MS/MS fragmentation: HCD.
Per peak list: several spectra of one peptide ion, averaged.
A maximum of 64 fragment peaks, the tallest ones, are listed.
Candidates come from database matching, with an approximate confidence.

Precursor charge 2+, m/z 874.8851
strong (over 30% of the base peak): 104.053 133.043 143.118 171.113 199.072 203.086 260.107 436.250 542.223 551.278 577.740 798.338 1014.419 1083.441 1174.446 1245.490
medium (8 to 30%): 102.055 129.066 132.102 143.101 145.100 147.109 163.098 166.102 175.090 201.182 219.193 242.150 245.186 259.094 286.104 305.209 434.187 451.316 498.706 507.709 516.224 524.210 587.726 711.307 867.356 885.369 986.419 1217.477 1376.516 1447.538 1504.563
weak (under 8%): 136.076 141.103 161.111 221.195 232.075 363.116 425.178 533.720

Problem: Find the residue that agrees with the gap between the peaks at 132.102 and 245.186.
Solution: The difference is 113.084, which corresponds to leucine or isoleucine (L/I), residue mass 113.084.

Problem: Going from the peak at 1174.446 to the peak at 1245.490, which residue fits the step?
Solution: Gap 71.044: alanine (A), residue mass 71.037.

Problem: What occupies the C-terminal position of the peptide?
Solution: Leucine or isoleucine (L/I)

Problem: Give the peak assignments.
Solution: 102.06 (immonium E) | 104.05 (immonium M) | 129.07 (int. AG) | 132.10 (y1) | 133.04 (immonium C(cam)) | 143.12 (int. GL-CO) | 171.11 (int. GL) | 175.09 (int. AM-CO) | 203.09 (int. AM) | 232.08 (int. C(+57.02)A) | 242.15 (int. AGL) | 245.19 (y2) | 260.11 (int. MAG) | 305.21 (whole tag) | 363.12 (int. C(+57.02)AM) | 436.25 (b1) | 551.28 (b2) | 711.31 (b3) | 798.34 (b4) | 867.36 (b5-H2O) | 885.37 (b5) | 986.42 (a6) | 1014.42 (b6) | 1174.45 (b7) | 1217.48 (a8) | 1245.49 (b8) | 1376.52 (b9) | 1447.54 (b10) | 1504.56 (b11)

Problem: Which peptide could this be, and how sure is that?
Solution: (+304.21)-MDC(+57.02)SSEC(+57.02)AMAGLL, 99%